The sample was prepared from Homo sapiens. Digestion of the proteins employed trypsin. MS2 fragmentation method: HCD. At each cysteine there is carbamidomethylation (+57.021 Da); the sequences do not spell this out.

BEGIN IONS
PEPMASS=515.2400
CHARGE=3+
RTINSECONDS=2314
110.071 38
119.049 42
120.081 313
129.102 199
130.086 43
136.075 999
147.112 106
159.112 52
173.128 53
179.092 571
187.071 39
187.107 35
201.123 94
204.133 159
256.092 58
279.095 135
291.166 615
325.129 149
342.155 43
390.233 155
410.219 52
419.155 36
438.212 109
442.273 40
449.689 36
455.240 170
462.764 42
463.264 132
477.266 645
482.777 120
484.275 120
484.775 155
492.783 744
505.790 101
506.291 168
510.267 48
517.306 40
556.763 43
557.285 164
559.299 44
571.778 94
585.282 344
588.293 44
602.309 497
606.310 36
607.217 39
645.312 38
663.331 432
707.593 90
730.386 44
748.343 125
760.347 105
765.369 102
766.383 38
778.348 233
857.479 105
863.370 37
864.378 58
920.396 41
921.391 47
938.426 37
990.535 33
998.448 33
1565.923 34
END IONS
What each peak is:
110.071: Imm-H
120.081: Imm-F
129.102: y1-H2O
130.086: y1-NH3
136.075: Imm-Y
147.112: y1
187.071: internal-GE
187.107: y2-NH3
204.133: y2
279.095: internal-YD
291.166: y3
325.129: b2-H2O
390.233: y4
438.212: b3-H2O
477.266: y5
585.282: b4-H2O
588.293: y6-H2O
606.310: y6
645.312: y7-H2O
663.331: y7
748.343: b5-H2O
760.347: y8-H2O
778.348: y8
863.370: b6-H2O
920.396: b7-H2O
921.391: b7-H2O M+1
Candidate: (+42.01)-HYLFYDGESVSGK
Confidence in the match: confident, 99%
Runners-up: none found
PTMs: acetylation on the N-terminus | Precursor mass error: -0.6 ppm | From protein: Vacuolar protein sorting-associated protein 26A (VPS26A, O75436) | Organism: Homo sapiens | Measured neutral mass: 1542.698 Da